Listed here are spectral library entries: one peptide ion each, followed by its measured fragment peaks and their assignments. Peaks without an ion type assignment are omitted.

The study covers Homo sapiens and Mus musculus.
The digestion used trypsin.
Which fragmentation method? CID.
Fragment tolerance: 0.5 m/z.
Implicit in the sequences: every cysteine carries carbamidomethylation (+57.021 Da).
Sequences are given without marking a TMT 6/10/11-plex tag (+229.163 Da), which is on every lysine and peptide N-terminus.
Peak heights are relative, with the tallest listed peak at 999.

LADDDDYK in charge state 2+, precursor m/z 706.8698
<pre>
315.30 37 [a1]
343.21 101 [b1]
376.38 117 [y1]
414.42 74 [b2]
529.29 400 [b3]
530.31 57 [b3 13C]
539.38 999 [y2]
644.31 331 [b4]
645.33 28 [b4 13C]
654.33 369 [y3]
697.97 206 [p-H2O(2+)]
759.34 311 [b5]
769.17 213 [y4]
874.38 781 [b6]
884.53 340 [y5]
999.49 85 [y6]
1037.26 31 [b7]
1070.33 203 [y7]
</pre>
Confidence: confident, 99%

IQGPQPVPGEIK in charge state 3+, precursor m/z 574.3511
<pre>
376.28 220 [y1]
386.85 999 [y5(2+)]
425.54 161 [b6(2+)]
471.17 43 [b2]
475.32 771 [b7(2+)]
484.81 269 [y7(2+)]
489.23 85 [y2]
552.56 219 [b9(2+)]
568.39 84 [p-H2O(3+)]
617.01 96 [b10(2+) or y10-H2O(2+)]
673.30 73 [b11(2+)]
675.45 40 [y4]
753.41 335 [b5]
772.42 793 [y5]
773.52 162 [y5 13C]
949.50 343 [b7]
</pre>
Confidence: confident, 99%

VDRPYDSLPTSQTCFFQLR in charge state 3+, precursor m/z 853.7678
<pre>
444.20 270 [b2]
488.14 999 [b6(2+)]
531.92 430 [b7(2+)]
583.21 111 [b3-NH3]
588.26 472 [b8(2+)]
637.17 91 [b9(2+)]
687.35 252 [b10(2+)]
692.75 115 [y11(2+)]
730.92 132 [b11(2+)]
795.07 160 [b12(2+)]
870.35 364 [y6]
871.36 221 [y6 13C]
971.35 341 [y7]
972.31 192 [y7 13C]
1058.36 141 [y17(2+)]
1072.70 276 [b16(2+)]
1099.52 185 [y8]
1100.54 101 [y8 13C]
1115.98 85 [y18(2+)]
1136.89 299 [b17(2+)]
1158.59 201 [b8-NH3]
1175.59 310 [b8]
1176.58 146 [b8 13C]
1186.61 243 [y9]
1187.65 170 [y9 13C]
1287.71 100 [y10]
1384.72 337 [y11]
1385.65 199 [y11 13C]
1584.95 480 [y13]
1585.85 230 [y13 13C]
</pre>
Confidence: confident, 99%

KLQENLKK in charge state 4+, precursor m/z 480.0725
<pre>
294.50 22 [b1(2+)]
545.57 28 [y5(2+)]
587.82 999 [b1]
609.49 23 [y6(2+)]
666.03 31 [y7(2+)]
</pre>
Confidence: probable, 95%